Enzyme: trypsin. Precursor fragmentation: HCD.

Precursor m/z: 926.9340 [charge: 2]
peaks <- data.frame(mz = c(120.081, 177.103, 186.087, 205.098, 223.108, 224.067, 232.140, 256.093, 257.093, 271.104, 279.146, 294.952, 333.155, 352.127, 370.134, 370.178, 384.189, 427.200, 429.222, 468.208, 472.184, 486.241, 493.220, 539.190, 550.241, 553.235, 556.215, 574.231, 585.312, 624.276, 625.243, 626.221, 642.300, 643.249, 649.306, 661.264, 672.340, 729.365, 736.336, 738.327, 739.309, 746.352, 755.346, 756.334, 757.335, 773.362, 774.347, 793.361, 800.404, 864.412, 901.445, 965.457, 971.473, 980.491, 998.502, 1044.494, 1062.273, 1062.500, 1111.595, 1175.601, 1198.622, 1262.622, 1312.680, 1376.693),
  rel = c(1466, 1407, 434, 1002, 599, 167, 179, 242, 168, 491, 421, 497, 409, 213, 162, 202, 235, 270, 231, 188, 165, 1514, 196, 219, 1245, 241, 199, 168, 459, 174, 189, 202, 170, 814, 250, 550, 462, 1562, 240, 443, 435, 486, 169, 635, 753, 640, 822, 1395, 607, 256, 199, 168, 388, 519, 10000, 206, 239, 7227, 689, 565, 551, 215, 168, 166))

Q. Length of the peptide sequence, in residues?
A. Residues: 20.

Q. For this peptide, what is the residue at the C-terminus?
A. Arginine [R].

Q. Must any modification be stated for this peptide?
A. Yes, this peptide carries oxidation on M18.

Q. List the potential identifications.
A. GFGQSNSLPTAGSVGGGM[Oxidation]GR 98%

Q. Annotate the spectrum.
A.
- 232.140: y2
- 493.220: y5
- 550.241: y6
- 649.306: y7
- 736.336: y8
- 793.361: y9
- 864.412: y10
- 965.457: y11
- 1062.500: y12
- 1175.601: y13
- 1262.622: y14
- 205.098: b2
- 429.222: y5-CH4SO
- 486.241: y6-CH4SO
- 585.312: y7-CH4SO
- 672.340: y8-CH4SO
- 729.365: y9-CH4SO
- 800.404: y10-CH4SO
- 901.445: y11-CH4SO
- 998.502: y12-CH4SO
- 1044.494: y12-H2O
- 1111.595: y13-CH4SO
- 1198.622: y14-CH4SO
- 574.231: b6-NH3
- 661.264: b7-NH3
- 773.362: b8-H2O
- 774.347: b8-NH3
- 971.473: b10-H2O
- 177.103: a2
- 186.087: GQ internal
- 333.155: FGQ internal
- 120.081: imm(F)